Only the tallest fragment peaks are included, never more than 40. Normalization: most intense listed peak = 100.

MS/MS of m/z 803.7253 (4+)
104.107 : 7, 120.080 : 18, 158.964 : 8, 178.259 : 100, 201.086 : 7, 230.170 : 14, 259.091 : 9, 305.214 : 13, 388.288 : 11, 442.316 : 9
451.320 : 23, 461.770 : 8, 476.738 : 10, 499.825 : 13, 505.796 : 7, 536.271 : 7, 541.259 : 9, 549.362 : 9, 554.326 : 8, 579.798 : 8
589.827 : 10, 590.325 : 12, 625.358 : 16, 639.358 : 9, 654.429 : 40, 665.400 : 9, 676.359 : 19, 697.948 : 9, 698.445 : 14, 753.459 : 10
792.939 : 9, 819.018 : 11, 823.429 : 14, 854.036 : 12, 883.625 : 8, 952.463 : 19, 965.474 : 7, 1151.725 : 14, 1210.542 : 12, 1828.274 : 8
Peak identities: tag ion at 305.214; y2++ at 442.316; y1 at 451.320; y3++ at 499.825; y4++ at 549.362; b8++ at 589.827; b8++ iso1 at 590.325; b9++ at 639.358; y6++ at 654.429; b3 at 665.400; y7++ at 697.948; y7++ iso1 at 698.445; y8-NH3++ at 753.459; y10++ at 854.036; y2 at 883.625
Proposed sequence: MTK(+304.21)DGLLDVVEALQSPLVDK(+304.21)K(+304.21), 99%
Modified residues: a TMTpro tag on K3, a TMTpro tag on K20 and a TMTpro tag on K21
Molecular formula: C125[13C]21H250N28[15N]6O42S
Calculated mass: 3210.8719 Da
Bonds covered: 10 of 20
Protein: Acyl-coenzyme A thioesterase 2, mitochondrial (Acot2, Q9QYR9)
Position in protein: 325-345
Neutral mass: 3210.872 Da
Residues whose order the peaks leave open: M1-K3, D4-D8, V10-E11, A12-Q14, P16-L17

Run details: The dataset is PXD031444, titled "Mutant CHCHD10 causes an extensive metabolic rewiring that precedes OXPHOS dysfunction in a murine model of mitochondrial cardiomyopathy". Sample organism: Mus musculus. The sample: material: heart. The proteins underwent trypsin digestion. Fragmentation: HCD; instrument: Orbitrap Fusion Lumos.